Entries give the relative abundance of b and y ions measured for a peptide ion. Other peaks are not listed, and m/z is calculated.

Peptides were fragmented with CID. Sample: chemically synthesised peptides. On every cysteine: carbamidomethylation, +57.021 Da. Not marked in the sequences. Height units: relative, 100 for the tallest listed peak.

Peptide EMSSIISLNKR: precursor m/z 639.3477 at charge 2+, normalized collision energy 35
261.090  4.0 [b2]; 303.214  3.0 [y2];
348.122  2.0 [b3]; 365.732  4.0 [y6(2+)];
417.257  26.0 [y3]; 422.274  3.0 [y7(2+)];
435.154  3.0 [b4]; 465.790  14.0 [y8(2+)];
509.306  50.0 [y9(2+)]; 530.341  35.0 [y4];
548.238  7.0 [b5]; 552.292  1.0 [b10(2+)];
574.826  22.0 [y10(2+)]; 617.373  84.0 [y5];
661.323  3.0 [b6]; 730.457  100.0 [y6];
748.355  2.0 [b7]; 843.541  16.0 [y7];
861.439  2.0 [b8]; 930.573  14.0 [y8];
1017.605  21.0 [y9]; 1103.577  2.0 [b10]

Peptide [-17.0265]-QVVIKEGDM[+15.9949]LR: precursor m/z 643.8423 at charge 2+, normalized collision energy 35
211.108  1.0 [b2]; 288.203  6.0 [y2];
310.176  19.0 [b3]; 369.213  2.0 [b7(2+)];
423.260  18.0 [b4]; 426.727  1.0 [b8(2+)];
432.716  44.0 [y7(2+)]; 435.238  63.0 [y3];
489.258  35.0 [y8(2+)]; 500.244  2.0 [b9(2+)];
538.792  9.0 [y9(2+)]; 550.265  10.0 [y4];
551.355  5.0 [b5]; 556.786  3.0 [b10(2+)];
588.326  4.0 [y10(2+)]; 607.287  87.0 [y5];
680.398  32.0 [b6]; 736.329  100.0 [y6];
737.419  41.0 [b7]; 852.446  65.0 [b8];
864.424  66.0 [y7]; 977.508  11.0 [y8];
999.482  1.0 [b9]; 1112.566  5.0 [b10]

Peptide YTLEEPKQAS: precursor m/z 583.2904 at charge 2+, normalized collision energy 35
177.087  2.0 [y2]; 265.118  15.0 [b2];
265.650  2.0 [y5(2+)]; 305.146  2.0 [y3];
378.202  1.0 [b3]; 433.241  3.0 [y4];
451.235  10.0 [y8(2+)]; 495.251  4.0 [b8(2+)];
501.759  2.0 [y9(2+)]; 507.245  23.0 [b4];
530.293  100.0 [y5]; 636.288  30.0 [b5];
659.336  28.0 [y6]; 733.340  2.0 [b6];
788.378  25.0 [y7]; 861.435  6.0 [b7];
901.463  37.0 [y8]; 989.494  14.0 [b8];
1002.510  3.0 [y9]; 1060.531  7.0 [b9]

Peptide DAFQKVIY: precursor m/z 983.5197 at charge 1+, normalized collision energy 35
334.140  5.0 [b3]; 462.198  11.0 [b4];
522.329  4.0 [y4]; 590.293  15.0 [b5];
650.387  2.0 [y5]; 689.362  79.0 [b6];
797.456  3.0 [y6]; 802.446  100.0 [b7];
868.493  5.0 [y7]

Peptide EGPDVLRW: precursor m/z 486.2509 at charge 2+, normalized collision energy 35
187.071  1.0 [b2]; 205.097  22.0 [y1];
361.198  43.0 [y2]; 384.206  3.0 [b7(2+)];
393.219  28.0 [y6(2+)]; 399.151  3.0 [b4];
421.730  1.0 [y7(2+)]; 474.282  100.0 [y3];
498.219  3.0 [b5]; 573.351  10.0 [y4];
611.304  2.0 [b6]; 688.378  2.0 [y5];
767.405  7.0 [b7]; 785.430  2.0 [y6]

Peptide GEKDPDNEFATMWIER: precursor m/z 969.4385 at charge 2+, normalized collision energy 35
304.162  3.0 [y2]; 315.166  3.0 [b3];
417.246  7.0 [y3]; 430.193  32.0 [b4];
443.183  1.0 [b8(2+)]; 516.717  2.0 [b9(2+)];
527.246  3.0 [b5]; 591.784  1.0 [y9(2+)];
603.325  26.0 [y4]; 642.273  16.0 [b6];
706.319  1.0 [y11(2+)]; 734.365  14.0 [y5];
754.846  6.0 [y12(2+)]; 756.316  4.0 [b7];
812.359  6.0 [y13(2+)]; 817.861  2.0 [b14(2+)];
835.413  25.0 [y6]; 876.406  52.0 [y14(2+)];
882.383  3.0 [b15(2+)]; 885.358  10.0 [b8];
906.450  30.0 [y7]; 940.928  26.0 [y15(2+)];
1032.427  10.0 [b9]; 1053.519  28.0 [y8];
1103.464  7.0 [b10]; 1182.561  15.0 [y9];
1204.512  6.0 [b11]; 1296.604  36.0 [y10];
1335.552  12.0 [b12]; 1411.631  6.0 [y11];
1508.684  100.0 [y12]; 1521.631  6.0 [b13];
1623.711  24.0 [y13]; 1634.716  3.0 [b14];
1763.758  6.0 [b15]

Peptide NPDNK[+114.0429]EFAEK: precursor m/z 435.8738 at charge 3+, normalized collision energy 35
147.113  5.0 [y1]; 212.103  3.0 [b2];
247.634  12.1 [y4(2+)]; 276.155  6.1 [y2];
312.155  2.0 [y5(2+)]; 327.130  3.0 [b3];
342.159  8.1 [b5(2+)]; 347.193  28.3 [y3];
406.680  24.2 [b6(2+)]; 441.173  2.0 [b4];
480.215  8.1 [b7(2+)]; 490.246  11.1 [y7(2+)];
494.261  70.7 [y4]; 515.733  2.0 [b8(2+)];
547.759  17.2 [y8(2+)]; 580.254  8.1 [b9(2+)];
596.286  100.0 [y9(2+)]; 623.304  17.2 [y5];
812.353  1.0 [b6]

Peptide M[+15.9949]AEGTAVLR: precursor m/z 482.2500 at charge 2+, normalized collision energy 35
219.080  39.0 [b2]; 288.203  23.0 [y2];
348.122  46.0 [b3]; 387.271  18.0 [y3];
405.144  6.0 [b4]; 458.309  25.0 [y4];
506.192  4.0 [b5]; 559.356  21.0 [y5];
577.229  3.0 [b6]; 616.378  100.0 [y6];
676.297  4.0 [b7]; 745.420  74.0 [y7];
789.381  3.0 [b8]; 816.457  9.0 [y8]

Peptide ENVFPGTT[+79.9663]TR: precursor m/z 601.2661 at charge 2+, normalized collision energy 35
244.093  4.0 [b2]; 276.167  2.0 [y2];
343.161  13.0 [b3]; 356.655  2.0 [y6(2+)];
430.189  12.0 [y7(2+)]; 457.181  3.0 [y3];
490.230  16.0 [b4]; 558.228  1.0 [y4];
615.250  5.0 [y5]; 712.303  100.0 [y6];
859.371  20.0 [y7]; 958.439  3.0 [y8]